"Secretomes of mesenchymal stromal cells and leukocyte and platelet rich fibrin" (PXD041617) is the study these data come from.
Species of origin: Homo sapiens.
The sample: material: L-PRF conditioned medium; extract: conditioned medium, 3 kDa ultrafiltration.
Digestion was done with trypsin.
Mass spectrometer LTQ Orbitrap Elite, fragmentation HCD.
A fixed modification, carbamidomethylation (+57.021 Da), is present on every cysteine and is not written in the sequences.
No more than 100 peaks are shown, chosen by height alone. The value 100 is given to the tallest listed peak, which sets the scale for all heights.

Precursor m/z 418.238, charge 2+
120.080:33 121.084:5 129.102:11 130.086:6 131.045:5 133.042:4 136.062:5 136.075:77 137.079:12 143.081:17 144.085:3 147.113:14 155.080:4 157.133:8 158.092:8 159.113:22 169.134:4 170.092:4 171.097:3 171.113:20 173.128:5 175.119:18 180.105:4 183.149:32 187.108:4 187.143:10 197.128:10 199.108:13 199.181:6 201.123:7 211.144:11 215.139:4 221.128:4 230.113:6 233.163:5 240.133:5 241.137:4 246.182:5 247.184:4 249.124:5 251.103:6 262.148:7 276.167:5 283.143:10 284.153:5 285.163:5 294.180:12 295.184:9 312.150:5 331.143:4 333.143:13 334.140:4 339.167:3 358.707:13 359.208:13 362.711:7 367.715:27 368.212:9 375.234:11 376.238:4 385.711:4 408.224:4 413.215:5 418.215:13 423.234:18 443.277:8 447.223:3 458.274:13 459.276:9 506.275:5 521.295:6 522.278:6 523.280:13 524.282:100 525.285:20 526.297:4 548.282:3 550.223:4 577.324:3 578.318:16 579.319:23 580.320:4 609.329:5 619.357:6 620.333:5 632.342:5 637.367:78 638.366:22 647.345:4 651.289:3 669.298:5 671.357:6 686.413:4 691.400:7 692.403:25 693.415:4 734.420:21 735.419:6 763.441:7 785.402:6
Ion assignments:
175.12 → y1 +R
276.17 → y2 +T
423.23 → y3 +F
524.28 → y4 +T
637.37 → y5 +L
734.42 → y6 +P
367.72 → y6^2
199.11 → b2 +TP
158.09 → y1-NH3
506.28 → y4-H2O
619.36 → y5-H2O
358.71 → y6-H2O^2
294.18 → b3-H2O
171.11 → a2
120.08 → imm. F
121.08 → imm. F isotope
525.29 → y4 isotope
638.37 → y5 isotope
735.42 → y6 isotope
Candidates:
#1 TPLTFTR, 0.99
Modified residues: none | Molecular formula: C38H62N10O11 | Monoisotopic mass: 834.4600 Da | Explained intensity: 39% | Bond coverage: 6 of 6 | Organism: Homo sapiens | Observed mass: 834.461 Da | Specificity: one end was not made by the enzyme | Stretches of unproven order: none